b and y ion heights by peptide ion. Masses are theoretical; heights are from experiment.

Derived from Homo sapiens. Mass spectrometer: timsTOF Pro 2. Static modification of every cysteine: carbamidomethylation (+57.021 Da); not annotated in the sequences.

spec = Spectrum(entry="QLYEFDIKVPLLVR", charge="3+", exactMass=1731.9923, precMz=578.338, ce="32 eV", mz_values=[242.150,274.187,299.208,387.271,469.331,500.355,526.845,597.408,600.379,664.900,696.477,796.351,824.572,937.656,1052.683,1199.751], intensity_values=[6,6,54,23,23,23,31,100,12,30,20,14,14,6,13,6], ann=["b2","y2","y5++","y3","y8++","y4","y9++","y5","y10++","y11++","y6","b6","y7","y8","y9","y10"])

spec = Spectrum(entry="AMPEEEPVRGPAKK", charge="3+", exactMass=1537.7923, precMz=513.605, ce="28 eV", mz_values=[426.774,491.296,555.817,620.338,668.865,755.489,852.541,981.584,1110.627], intensity_values=[65,37,57,100,89,19,82,43,10], ann=["y8++","y9++","y10++","y11++","y12++","y7","y8","y9","y10"])

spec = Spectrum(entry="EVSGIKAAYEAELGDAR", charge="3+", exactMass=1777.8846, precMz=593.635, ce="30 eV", mz_values=[246.156,316.150,361.183,418.204,486.256,512.241,524.769,531.289,560.288,614.351,647.325,660.331,685.388,703.867,731.368,732.378,756.425,767.375,775.894,860.411,919.488,1048.531,1094.511,1119.568,1165.548,1248.611,1293.643], intensity_values=[16,22,29,100,31,7,27,60,19,6,28,31,32,7,16,16,34,30,16,26,23,14,7,6,15,13,25], ann=["y2","b3","y3","y4","b5","y9++","b10++","y5","b11++","b6","y12++","y6","b7","y13++","y7","y14++","b8","b15++","y15++","y8","b9","b10","y10","b11","y11","b12","y12"])

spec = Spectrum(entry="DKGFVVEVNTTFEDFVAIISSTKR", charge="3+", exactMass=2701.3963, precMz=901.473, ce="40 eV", mz_values=[404.262,438.269,448.219,487.803,491.294,547.287,561.338,578.326,646.356,691.410,733.862,775.398,791.375,804.494,864.909,874.467,875.531,949.962,974.599,988.510,1029.031,1078.565,1121.668,1128.099,1190.605,1201.634,1230.145,1236.695,1365.737,1466.716], intensity_values=[46,53,62,49,78,35,22,66,75,34,57,25,69,11,13,13,100,62,63,25,23,69,52,58,12,11,23,35,11,23], ann=["y3","y8++","b4","y9++","y4","b5","y10++","y5","b6","y6","b13++","b7","b14++","y7","b15++","b8","y8","b17++","y9","b9","y18++","y19++","y10","y20++","b11","y21++","y22++","y11","y12","b13"])

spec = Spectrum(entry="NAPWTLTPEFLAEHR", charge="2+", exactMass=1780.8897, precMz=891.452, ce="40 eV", mz_values=[283.140,441.220,570.267,625.342,683.351,784.399,998.505,1099.553,1212.637,1313.685,1499.764], intensity_values=[14,28,52,28,14,19,100,56,28,27,28], ann=["b3","y3","b5","y5","b6","b7","y8","y9","y10","y11","y12"])

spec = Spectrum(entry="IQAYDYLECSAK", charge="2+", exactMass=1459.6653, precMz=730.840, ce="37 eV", mz_values=[242.150,305.182,313.187,465.213,591.277,594.255,707.339,867.425,870.403,985.430,1148.493,1219.530,1347.589], intensity_values=[70,9,84,13,22,39,19,65,22,96,46,100,23], ann=["b2","y3","b3","y4","b5","y5","y6","b7","y7","y8","y9","y10","y11"])

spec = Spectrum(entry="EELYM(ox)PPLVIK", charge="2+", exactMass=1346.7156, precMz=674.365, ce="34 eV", mz_values=[372.177,472.349,535.240,666.455,682.275,813.490], intensity_values=[61,72,78,78,19,100], ann=["b3","y4","b4","y6","b5","y7"])

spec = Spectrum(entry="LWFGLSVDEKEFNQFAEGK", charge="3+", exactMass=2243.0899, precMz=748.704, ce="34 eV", mz_values=[300.171,333.177,404.214,447.239,504.261,551.282,663.820,679.341,770.868,793.384,814.384,870.926,899.436,918.472,972.971,1066.010,1069.495,1197.590,1326.632,1540.728], intensity_values=[33,66,14,32,59,29,14,37,81,14,62,30,60,74,100,32,14,40,14,30], ann=["b2","y3","y4","b3","b4","y5","y11++","y6","y13++","y7","y14++","y15++","y16++","b8","y17++","y18++","y9","y10","y11","y13"])

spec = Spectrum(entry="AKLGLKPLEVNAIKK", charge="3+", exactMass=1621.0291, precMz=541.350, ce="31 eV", mz_values=[275.208,313.223,370.245,388.292,459.329,483.329,506.313,525.340,570.361,573.372,611.424,655.414,672.440,711.956,801.483,914.567,950.603,1011.620,1049.672,1163.715], intensity_values=[17,39,8,34,22,35,31,66,45,48,49,65,40,17,8,20,23,100,8,28], ann=["y2","b3","b4","y3","y4","b5","y9++","b10++","y10++","y5","b6","y12++","y6","y13++","y7","y8","b9","y9","b10","b11"])

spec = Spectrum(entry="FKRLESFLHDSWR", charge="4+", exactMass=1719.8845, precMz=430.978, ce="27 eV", mz_values=[350.662,361.198,407.204,448.230,454.753,524.254,563.257,700.316,761.430,908.499], intensity_values=[49,35,21,100,38,16,20,64,34,9], ann=["y5++","y2","y6++","y3","b7++","y8++","y4","y5","b6","b7"])